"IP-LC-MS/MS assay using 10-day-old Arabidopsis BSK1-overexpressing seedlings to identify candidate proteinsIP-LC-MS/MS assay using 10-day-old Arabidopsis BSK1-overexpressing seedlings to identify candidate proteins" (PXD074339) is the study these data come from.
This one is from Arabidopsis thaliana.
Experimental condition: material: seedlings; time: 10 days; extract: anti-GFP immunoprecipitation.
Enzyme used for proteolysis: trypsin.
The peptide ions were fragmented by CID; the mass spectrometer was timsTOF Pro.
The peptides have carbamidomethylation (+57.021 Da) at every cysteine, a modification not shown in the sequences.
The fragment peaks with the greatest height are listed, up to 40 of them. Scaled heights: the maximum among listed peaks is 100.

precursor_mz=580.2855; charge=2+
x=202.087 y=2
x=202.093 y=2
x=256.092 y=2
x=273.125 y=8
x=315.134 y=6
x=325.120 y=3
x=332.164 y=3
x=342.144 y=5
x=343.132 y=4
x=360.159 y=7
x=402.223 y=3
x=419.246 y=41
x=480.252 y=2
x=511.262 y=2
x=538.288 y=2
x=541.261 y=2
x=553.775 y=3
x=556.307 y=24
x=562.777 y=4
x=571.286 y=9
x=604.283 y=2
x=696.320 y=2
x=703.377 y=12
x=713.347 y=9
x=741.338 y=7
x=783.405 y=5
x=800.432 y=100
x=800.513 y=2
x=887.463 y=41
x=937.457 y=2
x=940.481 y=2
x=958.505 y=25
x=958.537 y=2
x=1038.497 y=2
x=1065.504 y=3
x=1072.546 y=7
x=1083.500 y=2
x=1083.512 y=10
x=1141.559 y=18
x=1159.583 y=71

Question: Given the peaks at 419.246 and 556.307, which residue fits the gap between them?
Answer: gap=137.061; residue=histidine (H); residue mass=137.059

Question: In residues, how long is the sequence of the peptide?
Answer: Peptide length = 10 residues.

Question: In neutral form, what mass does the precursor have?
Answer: M = (m/z − 1.00728) × 2 = 1158.556 Da.

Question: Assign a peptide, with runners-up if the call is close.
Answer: SNASPFHPFR (confidence 99%)

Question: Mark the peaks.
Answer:
b2: 202.087
b3: 273.125
a4: 332.164
b4-H2O: 342.144
b4-NH3: 343.132
b4: 360.159
y3-NH3: 402.223
y3: 419.246
y4: 556.307
precursor-H2O^2: 571.286
b6: 604.283
y5: 703.377
a7: 713.347
b7: 741.338
y6-NH3: 783.405
y6: 800.432
y7: 887.463
y8: 958.505
y9: 1072.546
precursor: 1159.583

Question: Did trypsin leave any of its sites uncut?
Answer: None.